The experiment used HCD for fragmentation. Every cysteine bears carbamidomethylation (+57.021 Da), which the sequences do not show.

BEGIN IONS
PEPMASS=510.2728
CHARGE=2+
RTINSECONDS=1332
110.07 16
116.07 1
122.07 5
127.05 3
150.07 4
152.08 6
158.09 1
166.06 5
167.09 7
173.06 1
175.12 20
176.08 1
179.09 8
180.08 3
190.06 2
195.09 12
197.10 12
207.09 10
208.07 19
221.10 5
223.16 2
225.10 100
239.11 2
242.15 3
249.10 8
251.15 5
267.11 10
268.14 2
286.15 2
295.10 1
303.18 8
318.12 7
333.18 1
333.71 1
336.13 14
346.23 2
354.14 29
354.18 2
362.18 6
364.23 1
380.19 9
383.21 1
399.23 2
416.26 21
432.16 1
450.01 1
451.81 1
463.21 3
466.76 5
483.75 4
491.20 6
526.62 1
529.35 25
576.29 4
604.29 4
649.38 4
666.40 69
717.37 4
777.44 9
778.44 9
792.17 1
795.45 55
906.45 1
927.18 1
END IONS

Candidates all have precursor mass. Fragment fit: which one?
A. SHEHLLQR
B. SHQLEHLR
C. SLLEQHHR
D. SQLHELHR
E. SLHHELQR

Candidate A: SHEHLLQR. Ion matches (b and y): 13 for A, 4 for B, 2 for C, 2 for D and 6 for E.

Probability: 99%
Annotated peaks:
110.07	imm(H)
158.09	y1-NH3
175.12	y1
197.10	a2
207.09	b2-H2O
223.16	internal HL-CO
225.10	b2
239.11	internal HE-CO
242.15	internal LQ
249.10	internal HE-H2O
251.15	internal HL
267.11	internal HE
286.15	y2-NH3
303.18	y2
333.71	y5^2
336.13	b3-H2O
354.14	b3
362.18	internal EHL-H2O
364.23	internal HLL
380.19	internal EHL
399.23	y3-NH3
416.26	y3
463.21	a4
466.76	y7^2
491.20	b4
529.35	y4
576.29	a5
604.29	b5
649.38	y5-NH3
666.40	y5
717.37	b6
777.44	y6-H2O
795.45	y6